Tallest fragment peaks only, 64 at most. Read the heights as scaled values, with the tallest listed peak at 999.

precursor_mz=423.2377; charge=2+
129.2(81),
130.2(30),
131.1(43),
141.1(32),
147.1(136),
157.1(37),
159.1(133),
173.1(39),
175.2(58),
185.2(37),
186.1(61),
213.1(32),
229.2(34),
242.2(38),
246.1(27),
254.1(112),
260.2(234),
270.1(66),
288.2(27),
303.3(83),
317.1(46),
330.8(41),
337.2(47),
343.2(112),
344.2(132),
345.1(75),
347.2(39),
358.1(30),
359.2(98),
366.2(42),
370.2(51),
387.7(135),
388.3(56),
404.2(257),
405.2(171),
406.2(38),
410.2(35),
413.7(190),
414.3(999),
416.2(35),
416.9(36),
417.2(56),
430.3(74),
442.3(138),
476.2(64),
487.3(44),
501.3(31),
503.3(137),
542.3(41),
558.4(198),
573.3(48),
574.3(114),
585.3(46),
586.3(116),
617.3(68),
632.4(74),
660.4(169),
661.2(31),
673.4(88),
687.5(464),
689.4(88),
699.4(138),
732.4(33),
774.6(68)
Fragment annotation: 147.1 is y1 +K; 260.2 is y2 +L; 359.2 is y3 +V; 430.3 is y4 +A; 558.4 is y5 +Q; 687.5 is y6 +E; 344.2 is y6++; 387.7 is y7++ +S; 159.1 is b2 +AS; 288.2 is b3 +E; 416.2 is b4 +Q; 487.3 is b5 +A; 586.3 is b6 +V; 699.4 is b7 +L; 129.2 is y1-H2O; 242.2 is y2-H2O; 141.1 is b2-H2O; 270.1 is b3-H2O; 131.1 is a2; 414.3 is prec-H2O++
Best hit: ASEQAVLK
ID confidence: high, 99%
Also possible: none close
Modifications: none; Formula: C36H64N10O13; Calculated monoisotopic mass: 844.4654 Da; Precursor error: -5.4 ppm; Cleavages seen: 7 of 7; Protein match: SecA DEAD-like N-terminal domain-containing protein (AB1Y20_003044, A0AB34J9Q0); Protein positions: 643-650

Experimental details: In terms of species, the sample is from Prymnesium parvum. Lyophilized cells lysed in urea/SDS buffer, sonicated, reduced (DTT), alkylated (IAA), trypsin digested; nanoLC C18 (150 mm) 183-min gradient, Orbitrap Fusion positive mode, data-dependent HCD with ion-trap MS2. Sample details: strain: 12B1; material: lyophilized cell pellet; extract: tryptic peptides (urea/SDS lysate). The digesting enzyme was trypsin. Tandem mass spectra were obtained on Orbitrap Fusion by means of CID fragmentation. Fragment m/z values are accurate only to about 0.5.